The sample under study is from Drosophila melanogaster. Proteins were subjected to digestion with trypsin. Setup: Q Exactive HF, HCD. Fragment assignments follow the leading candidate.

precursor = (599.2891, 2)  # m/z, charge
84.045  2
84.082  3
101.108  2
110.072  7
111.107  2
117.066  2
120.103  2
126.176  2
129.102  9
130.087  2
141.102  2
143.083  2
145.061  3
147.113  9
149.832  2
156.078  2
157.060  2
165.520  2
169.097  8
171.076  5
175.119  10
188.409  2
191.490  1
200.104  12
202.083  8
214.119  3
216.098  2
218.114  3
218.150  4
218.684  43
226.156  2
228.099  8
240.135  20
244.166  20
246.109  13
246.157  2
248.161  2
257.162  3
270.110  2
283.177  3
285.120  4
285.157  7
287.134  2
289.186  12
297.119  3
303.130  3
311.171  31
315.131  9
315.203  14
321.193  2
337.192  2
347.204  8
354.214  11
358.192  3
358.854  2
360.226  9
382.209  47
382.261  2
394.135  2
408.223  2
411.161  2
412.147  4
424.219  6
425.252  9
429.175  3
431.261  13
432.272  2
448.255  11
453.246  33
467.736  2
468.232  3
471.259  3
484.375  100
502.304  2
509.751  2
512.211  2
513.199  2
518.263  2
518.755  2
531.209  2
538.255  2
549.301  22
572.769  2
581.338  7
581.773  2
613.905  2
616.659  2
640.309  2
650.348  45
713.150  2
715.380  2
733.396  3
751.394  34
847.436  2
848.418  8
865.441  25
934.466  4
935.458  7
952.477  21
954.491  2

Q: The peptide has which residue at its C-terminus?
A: That is arginine (R).

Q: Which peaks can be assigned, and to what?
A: a2 (117.07); b2 (145.06); y1 (175.12); a3 (218.11); b3-H2O (228.10); b3 (246.11); y2 (246.16); int TSN-H2O (285.12); int TSN (303.13); b4-H2O (315.13); y3 (347.20); y8-H2O++ (424.22); b5-H2O (429.18); y4 (448.26); y9-H2O++ (467.74); y10-H2O++ (518.26); y10-NH3++ (518.76); b6-NH3 (531.21); y5 (549.30); y6 (650.35); y7 (751.39); y8-H2O (847.44); y8-NH3 (848.42); y8 (865.44); y9-H2O (934.47); y9 (952.48)

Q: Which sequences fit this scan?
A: SGTSNTTTTTAR [firm, 99%]

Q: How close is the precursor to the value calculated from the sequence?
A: The calculated value is m/z 599.2889, and the resulting error is +0.3 ppm.

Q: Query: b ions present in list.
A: b2 and b3.